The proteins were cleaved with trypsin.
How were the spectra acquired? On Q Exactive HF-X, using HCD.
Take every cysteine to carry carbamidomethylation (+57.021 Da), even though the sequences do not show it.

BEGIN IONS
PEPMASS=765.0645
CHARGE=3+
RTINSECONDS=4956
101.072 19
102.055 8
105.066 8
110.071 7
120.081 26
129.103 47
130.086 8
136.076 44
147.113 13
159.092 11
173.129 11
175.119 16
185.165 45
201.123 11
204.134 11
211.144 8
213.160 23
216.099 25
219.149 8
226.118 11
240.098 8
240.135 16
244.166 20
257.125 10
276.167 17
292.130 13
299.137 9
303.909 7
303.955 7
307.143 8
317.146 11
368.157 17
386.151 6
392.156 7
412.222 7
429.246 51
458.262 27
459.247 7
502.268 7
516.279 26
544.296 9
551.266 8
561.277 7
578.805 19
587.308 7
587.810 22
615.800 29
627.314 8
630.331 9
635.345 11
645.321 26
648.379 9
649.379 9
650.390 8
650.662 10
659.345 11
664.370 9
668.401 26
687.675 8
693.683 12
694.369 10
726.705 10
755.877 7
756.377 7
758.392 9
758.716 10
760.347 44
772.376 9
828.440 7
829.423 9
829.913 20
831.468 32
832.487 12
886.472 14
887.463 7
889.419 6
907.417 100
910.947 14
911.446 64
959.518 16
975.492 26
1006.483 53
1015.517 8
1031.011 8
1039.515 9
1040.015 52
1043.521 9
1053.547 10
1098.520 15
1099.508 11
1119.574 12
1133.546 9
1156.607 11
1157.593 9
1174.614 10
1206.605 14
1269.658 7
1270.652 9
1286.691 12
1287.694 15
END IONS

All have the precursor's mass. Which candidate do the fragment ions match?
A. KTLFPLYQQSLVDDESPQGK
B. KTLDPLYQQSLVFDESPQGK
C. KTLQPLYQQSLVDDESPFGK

It is B, KTLDPLYQQSLVFDESPQGK. Ion matches (b and y): 6 for A, 18 for B and 2 for C.

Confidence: 0.99
Fragment ions:
y8	907.417
y9	1006.483
y4	429.246
y1-H2O	129.103
internal LV-CO	185.165
y7	760.347
imm Y	136.076
b7	831.468
b4	458.262
imm F	120.081
y5	516.279
y6	645.321
b6	668.401
internal QS	216.099
internal LV	213.160
b10(2+)	587.810
b10-H2O(2+)	578.805
imm Q	101.072
b8	959.518
b11	1287.694
y11	1206.605
y1	147.113
internal YQ	292.130
y10	1119.574
internal SL	201.123
internal PQ	226.118
b10-H2O	1156.607
internal SL-CO	173.129
y2	204.134
b11-H2O(2+)	635.345
internal QQ	257.125
b10	1174.614
b9(2+)	544.296
b10-NH3	1157.593
y1-NH3	130.086
b6-H2O	650.390
internal PL	211.144
y6-H2O	627.314
imm E	102.055
internal PLYQ	502.268
y4-NH3	412.222